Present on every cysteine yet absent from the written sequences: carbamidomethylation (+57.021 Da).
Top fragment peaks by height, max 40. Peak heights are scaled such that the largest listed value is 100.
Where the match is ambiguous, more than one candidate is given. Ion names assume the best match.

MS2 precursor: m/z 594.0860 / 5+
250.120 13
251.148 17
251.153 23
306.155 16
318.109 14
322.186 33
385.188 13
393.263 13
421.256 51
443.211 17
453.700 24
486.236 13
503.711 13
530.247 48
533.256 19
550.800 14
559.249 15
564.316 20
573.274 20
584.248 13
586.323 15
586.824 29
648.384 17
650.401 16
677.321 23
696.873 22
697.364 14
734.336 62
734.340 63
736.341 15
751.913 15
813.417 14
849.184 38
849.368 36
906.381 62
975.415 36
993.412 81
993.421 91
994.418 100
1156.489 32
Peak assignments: 306.16: y2 +MR, 443.21: y3 +H, 530.25: y4 +S, 677.32: y5 +F, 734.34: y6 +G, 849.37: y7 +D, 906.38: y8 +G, 453.70: y8^2, 993.42: y9 +S, 1156.49: y10 +Y, 251.15: b2 +LH, 322.19: b3 +A, 421.26: b4 +V, 648.38: b6 +IN, 813.42: b15^2, 975.42: y9-H2O, 393.26: a4, 559.25: int. PGQFE, 994.42: y9+i
Peptide: LHAVINKPGQFEGFSANYSGDGFSHMR, 0.99
Molecular formula: C132H192N38O39S
Calculated monoisotopic mass: 2965.3930 Da
Precursor mass error: +0.2 ppm
Explained intensity: 60%
Cleavages seen: 14 of 26
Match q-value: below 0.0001

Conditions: organism=Caulobacter vibrioides NA1000. Experimental condition: strain: NA1000; material: whole cells. Proteolytic enzyme: trypsin. MS instrument: timsTOF Pro.